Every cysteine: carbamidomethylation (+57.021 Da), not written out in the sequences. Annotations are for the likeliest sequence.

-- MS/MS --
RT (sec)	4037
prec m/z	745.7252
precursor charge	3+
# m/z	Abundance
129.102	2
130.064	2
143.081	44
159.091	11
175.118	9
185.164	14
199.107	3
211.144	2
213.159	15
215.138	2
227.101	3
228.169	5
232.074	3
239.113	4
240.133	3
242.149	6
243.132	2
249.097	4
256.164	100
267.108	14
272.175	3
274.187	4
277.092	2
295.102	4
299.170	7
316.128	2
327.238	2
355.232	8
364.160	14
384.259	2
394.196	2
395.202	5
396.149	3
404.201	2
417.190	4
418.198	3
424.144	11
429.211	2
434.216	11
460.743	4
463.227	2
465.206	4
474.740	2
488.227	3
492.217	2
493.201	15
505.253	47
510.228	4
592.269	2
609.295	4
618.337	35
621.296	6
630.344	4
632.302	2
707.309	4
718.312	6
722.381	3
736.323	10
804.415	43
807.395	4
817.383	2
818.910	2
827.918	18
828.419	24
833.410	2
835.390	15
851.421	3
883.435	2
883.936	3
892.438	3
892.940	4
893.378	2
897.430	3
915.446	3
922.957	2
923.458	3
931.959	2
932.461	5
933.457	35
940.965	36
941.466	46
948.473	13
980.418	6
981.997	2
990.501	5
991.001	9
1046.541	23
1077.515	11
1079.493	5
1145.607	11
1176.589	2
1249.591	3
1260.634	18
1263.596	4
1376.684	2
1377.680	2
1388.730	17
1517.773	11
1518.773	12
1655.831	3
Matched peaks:
* 175.118 = y1+
* 274.187 = y2+
* 434.216 = y3+
* 505.253 = y4+
* 618.337 = y5+
* 804.415 = y6+
* 933.457 = y7+
* 1046.541 = y8+
* 1145.607 = y9+
* 1260.634 = y10+
* 1388.730 = y11+
* 1517.773 = y12+
* 827.918 = y13++
* 892.438 = y14++
* 940.965 = y15++
* 990.501 = y16++
* 143.081 = b1+
* 256.164 = b2+
* 355.232 = b3+
* 417.190 = y3-NH3+
* 488.227 = y4-NH3+
* 394.196 = y6-NH3++
* 915.446 = y7-H2O+
* 818.910 = y13-H2O++
* 883.435 = y14-H2O++
* 931.959 = y15-H2O++
* 932.461 = y15-NH3++
* 228.169 = a2+
* 327.238 = a3+
* 185.164 = internal-LV-CO
* 199.107 = internal-PE-CO
* 213.159 = internal-LV
* 215.138 = internal-LE-CO
* 227.101 = internal-PE
* 232.074 = internal-AC
* 239.113 = internal-EH-CO
* 243.132 = internal-LE
* 249.097 = internal-EH-H2O
* 267.108 = internal-EH
* 316.128 = internal-EW
* 364.160 = internal-PEH
* 395.202 = internal-HEK
* 396.149 = internal-EHE
* 429.211 = internal-LEW
* 463.227 = internal-VPEH
* 493.201 = internal-PEHE
* 510.228 = internal-HEKD
* 621.296 = internal-PEHEK
* 736.323 = internal-PEHEKD
* 159.091 = W immonium
* 828.419 = y13++ iso1
* 883.936 = y14-H2O++ iso1
* 892.940 = y14++ iso1
* 941.466 = y15++ iso1
* 991.001 = y16++ iso1
* 1518.773 = y12+ iso1
Top hit: (+43.01)-VLVPEHEKDVLEWIACVR 99%
Molecular formula: C100H159N27O29S | Monoisotopic mass: 2234.1518 Da | Mass error: +0.9 ppm | Intensity explained: 81% | Observed mass: 2234.154 Da | Order not fixed by the main ion series: none

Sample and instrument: Sample origin: Homo sapiens. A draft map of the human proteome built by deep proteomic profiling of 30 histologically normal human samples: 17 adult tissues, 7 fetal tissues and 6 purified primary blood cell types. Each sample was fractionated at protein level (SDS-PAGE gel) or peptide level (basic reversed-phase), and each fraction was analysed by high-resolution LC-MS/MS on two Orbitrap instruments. Conditions of this sample: clinical group: histologically normal; time: fetal; material: testis; extract: basic reversed-phase peptide fractionation; method: basic reversed-phase fractionation, LTQ Orbitrap Elite; fraction: 21. Proteolytic enzyme: trypsin. The fragmentation method was HCD.